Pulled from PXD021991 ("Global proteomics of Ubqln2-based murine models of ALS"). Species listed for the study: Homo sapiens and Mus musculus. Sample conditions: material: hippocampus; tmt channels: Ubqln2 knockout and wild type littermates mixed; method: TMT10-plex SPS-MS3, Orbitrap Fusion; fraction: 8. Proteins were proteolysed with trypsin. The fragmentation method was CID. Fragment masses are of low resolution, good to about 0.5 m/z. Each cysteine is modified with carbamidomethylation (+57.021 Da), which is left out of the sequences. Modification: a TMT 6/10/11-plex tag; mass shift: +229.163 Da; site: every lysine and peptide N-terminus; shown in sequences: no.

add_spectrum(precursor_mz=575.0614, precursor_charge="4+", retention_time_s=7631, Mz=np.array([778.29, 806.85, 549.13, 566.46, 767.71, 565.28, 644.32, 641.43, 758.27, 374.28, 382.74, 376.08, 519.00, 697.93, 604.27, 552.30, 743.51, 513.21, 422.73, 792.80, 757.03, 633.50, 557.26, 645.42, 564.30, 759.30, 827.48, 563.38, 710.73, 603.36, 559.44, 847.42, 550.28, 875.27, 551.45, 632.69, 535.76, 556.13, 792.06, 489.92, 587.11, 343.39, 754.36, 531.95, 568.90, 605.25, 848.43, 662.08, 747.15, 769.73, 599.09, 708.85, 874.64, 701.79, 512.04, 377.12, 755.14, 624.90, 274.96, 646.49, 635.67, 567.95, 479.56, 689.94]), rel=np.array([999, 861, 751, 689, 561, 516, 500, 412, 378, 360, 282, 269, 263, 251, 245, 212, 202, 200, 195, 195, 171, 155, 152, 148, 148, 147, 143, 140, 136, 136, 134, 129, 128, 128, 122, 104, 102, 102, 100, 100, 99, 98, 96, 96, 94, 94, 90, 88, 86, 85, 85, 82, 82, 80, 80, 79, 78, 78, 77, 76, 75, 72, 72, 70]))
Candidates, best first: {"LLGMVCEVRPQVHPNYR": 0.99}
Monoisotopic mass: 2296.2136 Da | Precursor error: +1.3 ppm | Matched intensity: 40% | Backbone bonds with an ion: 9 of 16 | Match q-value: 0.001 | Neutral mass: 2296.216 Da | Order taken from the database: L1-G3, R9-Q11, P14-R17
Annotated peaks:
* 778.29 = y12^2
* 806.85 = b12^2
* 549.13 = y4
* 566.46 = b8^2
* 644.32 = b4 or b9^2
* 697.93 = y11^2
* 743.51 = b5
* 513.21 = b3
* 757.03 = b11^2
* 633.50 = y10^2
* 827.48 = y13^2
* 550.28 = y4+i
* 274.96 = y4^2